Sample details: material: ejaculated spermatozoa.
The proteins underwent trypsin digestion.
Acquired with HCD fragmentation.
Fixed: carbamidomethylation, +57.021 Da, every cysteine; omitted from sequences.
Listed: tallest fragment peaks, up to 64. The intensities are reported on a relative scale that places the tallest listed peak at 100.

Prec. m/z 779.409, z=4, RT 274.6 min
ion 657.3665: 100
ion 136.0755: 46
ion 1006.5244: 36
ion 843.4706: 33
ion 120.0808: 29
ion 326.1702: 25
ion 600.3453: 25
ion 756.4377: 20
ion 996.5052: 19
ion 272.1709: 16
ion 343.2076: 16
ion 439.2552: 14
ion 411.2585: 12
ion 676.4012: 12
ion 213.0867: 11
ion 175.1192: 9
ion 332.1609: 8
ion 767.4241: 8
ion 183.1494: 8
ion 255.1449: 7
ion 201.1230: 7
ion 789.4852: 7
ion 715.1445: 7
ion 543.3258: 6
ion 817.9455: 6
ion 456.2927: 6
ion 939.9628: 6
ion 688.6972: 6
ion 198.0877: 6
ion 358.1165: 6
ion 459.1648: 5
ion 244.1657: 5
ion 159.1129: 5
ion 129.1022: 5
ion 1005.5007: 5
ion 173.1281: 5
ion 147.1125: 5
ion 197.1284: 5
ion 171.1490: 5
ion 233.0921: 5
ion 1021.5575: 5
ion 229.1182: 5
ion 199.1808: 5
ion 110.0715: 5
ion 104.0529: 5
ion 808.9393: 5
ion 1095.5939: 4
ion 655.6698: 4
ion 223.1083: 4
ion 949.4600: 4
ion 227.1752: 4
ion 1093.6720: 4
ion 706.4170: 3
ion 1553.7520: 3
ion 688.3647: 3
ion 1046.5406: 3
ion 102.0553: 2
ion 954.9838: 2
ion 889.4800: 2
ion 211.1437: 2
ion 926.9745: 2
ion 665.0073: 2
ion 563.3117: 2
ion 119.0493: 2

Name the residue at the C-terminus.
Arginine [R].

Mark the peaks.
657.3665  y7+
136.0755  Imm-Y
1006.5244  y10+
843.4706  y9+
120.0808  Imm-F
326.1702  b3+
600.3453  y6+
756.4377  y8+
996.5052  b19-H2O++
272.1709  y2+
343.2076  y3+
439.2552  b4+
411.2585  a4+
213.0867  int. PD
175.1192  y1+
332.1609  int. TMV
767.4241  b14++
183.1494  a2+
255.1449  y2-NH3+
201.1230  int. VT
543.3258  y5+
817.9455  b15++
456.2927  y4+
1005.5007  b19++
173.1281  int. VT-CO
229.1182  int. DL
110.0715  Imm-H
104.0529  Imm-M
808.9393  b15-H2O++
706.4170  b7+
954.9838  b18++
211.1437  b2+

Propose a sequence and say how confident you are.
- LPDLPIGLVFHTMVTCGGTVYSVGGSIAPR (99%)

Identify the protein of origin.
Calicin (CCIN, Q13939), residues 358 to 387.

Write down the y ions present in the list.
y1, y2, y3, y4, y5, y6, y7, y8, y9 and y10.